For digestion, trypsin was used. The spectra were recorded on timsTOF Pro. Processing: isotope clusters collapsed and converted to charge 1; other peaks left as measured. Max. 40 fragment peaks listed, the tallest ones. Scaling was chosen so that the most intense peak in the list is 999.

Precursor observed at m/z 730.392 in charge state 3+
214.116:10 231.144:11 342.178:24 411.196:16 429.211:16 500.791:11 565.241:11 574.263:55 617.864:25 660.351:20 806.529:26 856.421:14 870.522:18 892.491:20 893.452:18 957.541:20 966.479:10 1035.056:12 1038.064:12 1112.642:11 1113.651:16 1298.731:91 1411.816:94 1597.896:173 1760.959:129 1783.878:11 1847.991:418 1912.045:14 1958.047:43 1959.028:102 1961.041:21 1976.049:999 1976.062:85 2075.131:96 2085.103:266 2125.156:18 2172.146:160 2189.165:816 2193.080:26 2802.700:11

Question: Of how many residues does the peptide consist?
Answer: It contains 17 residues.

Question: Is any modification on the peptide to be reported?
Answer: Yes. Present: oxidation on M12.

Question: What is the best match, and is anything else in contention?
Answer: NVQSYWIWLEPM(ox)KPIIR
Estimated confidence: 99%

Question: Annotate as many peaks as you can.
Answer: 214.116 (b2) | 342.178 (b3) | 411.196 (b4-H2O) | 429.211 (b4) | 565.241 (int. QSYW) | 574.263 (b5-H2O) | 806.529 (y7-CH4SO) | 870.522 (y7) | 1038.064 (y16 2+) | 1112.642 (y9) | 1298.731 (y10) | 1411.816 (y11) | 1597.896 (y12) | 1760.959 (y13) | 1847.991 (y14) | 1912.045 (y15-CH4SO) | 1958.047 (y15-H2O) | 1959.028 (y15-NH3) | 1976.049 (y15) | 2075.131 (y16) | 2189.165 (prec)

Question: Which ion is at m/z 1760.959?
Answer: The ion observed at m/z 1760.959 is y13. It represents the last 13 residues (YWIWLEPMKPIIR), charge 1+.

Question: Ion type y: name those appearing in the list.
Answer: y7, y9, y10, y11, y12, y13, y14, y15 and y16.